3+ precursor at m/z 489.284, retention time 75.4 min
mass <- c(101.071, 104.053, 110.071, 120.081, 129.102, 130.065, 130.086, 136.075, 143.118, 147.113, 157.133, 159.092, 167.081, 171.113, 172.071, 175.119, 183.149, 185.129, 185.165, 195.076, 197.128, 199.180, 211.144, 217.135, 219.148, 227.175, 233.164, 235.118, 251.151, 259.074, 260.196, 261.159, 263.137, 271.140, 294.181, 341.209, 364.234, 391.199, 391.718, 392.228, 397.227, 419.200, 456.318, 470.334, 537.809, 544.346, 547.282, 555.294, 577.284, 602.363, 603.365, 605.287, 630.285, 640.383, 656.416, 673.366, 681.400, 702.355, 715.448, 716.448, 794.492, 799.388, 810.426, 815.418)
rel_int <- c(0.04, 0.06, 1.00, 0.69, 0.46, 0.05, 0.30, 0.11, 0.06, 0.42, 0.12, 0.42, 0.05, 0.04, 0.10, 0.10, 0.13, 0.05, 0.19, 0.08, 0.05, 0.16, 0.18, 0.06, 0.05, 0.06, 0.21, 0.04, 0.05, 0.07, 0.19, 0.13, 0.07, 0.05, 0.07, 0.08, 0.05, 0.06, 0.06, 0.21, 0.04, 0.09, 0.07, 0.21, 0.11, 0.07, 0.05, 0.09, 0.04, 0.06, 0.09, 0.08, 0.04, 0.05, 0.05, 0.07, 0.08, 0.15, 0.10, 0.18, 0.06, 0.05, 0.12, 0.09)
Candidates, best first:
  [Formyl]-LLHPPSHWPLIK: 65%
Measured neutral mass: 1464.830 Da
Explained peaks: 110.071 is immonium H | 129.102 is y1-18 | 130.086 is y1-17 | 147.113 is y1 | 159.092 is immonium W | 227.175 is a2 | 260.196 is y2 | 364.234 is a3 | 392.228 is b3 | 470.334 is y4 | 537.809 is y9^2+ | 547.282 is b9^2+ | 656.416 is y5 | 673.366 is b6 | 810.426 is b7

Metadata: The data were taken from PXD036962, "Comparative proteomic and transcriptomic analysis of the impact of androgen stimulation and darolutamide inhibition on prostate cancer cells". Sample origin: Homo sapiens. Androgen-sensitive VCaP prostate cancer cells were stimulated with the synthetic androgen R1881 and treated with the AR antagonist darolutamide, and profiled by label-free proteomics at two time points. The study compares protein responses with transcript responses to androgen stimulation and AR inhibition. Experimental condition: strain: VCaP; material: prostate cancer cell line. Protein digestion was performed with trypsin. Fragmentation was carried out by HCD, with Q Exactive Plus as the instrument.